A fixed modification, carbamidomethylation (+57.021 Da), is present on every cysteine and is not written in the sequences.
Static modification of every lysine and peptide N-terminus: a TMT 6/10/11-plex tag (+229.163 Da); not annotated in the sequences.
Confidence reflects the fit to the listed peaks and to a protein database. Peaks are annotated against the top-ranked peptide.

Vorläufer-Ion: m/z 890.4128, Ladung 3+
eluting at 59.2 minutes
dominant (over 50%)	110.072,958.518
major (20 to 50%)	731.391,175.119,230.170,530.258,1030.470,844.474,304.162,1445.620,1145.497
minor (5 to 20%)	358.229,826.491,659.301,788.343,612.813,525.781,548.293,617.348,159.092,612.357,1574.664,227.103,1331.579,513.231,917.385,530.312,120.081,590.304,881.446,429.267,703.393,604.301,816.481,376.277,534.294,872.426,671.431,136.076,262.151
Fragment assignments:
imm(H) 110.072
b7 958.518
b5 731.391
y1 175.119
tag ion 230.170
y4 530.258
y8 1030.470
b6 844.474
y2 304.162
y11 1445.620
y9 1145.497
b1 358.229
y5 659.301
y6 788.343
b9^2 612.813
b8^2 548.293
b4 617.348
imm(W) 159.092
y12 1574.664
internal EP 227.103
y10 1331.579
y4-17 513.231
y7 917.385
b3 530.312
b2 429.267
a5 703.393
b9-17^2 604.301
a6 816.481
Hits: {"QATSNLNHENWDLEEEPEER": "firm, 99%"}
Molecular formula: C109[13C]4H170N31[15N]O43
Calculated mass: 2668.2204 Da
Mass error: -1.4 ppm
Intensity explained: 85%
Bond coverage: 18 of 19
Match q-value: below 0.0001
Protein match: Nuclear pore complex protein Nup50 (Nup50, Q7K0D8)
Residues: 6-25
Measured neutral mass: 2668.217 Da
Order taken from the database: P17-E18

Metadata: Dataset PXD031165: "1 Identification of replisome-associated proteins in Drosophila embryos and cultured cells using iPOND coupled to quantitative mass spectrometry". The analysed material came from Drosophila melanogaster. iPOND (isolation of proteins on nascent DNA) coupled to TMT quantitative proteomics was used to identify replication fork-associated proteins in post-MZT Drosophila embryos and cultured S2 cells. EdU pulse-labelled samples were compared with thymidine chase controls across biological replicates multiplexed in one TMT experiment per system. Experimental condition: extract: iPOND streptavidin pull-down of EdU-labelled nascent chromatin; multiplexed conditions: EdU pulse and thymidine chase replicates. Proteins were cut into peptides with trypsin. Frag. method: HCD.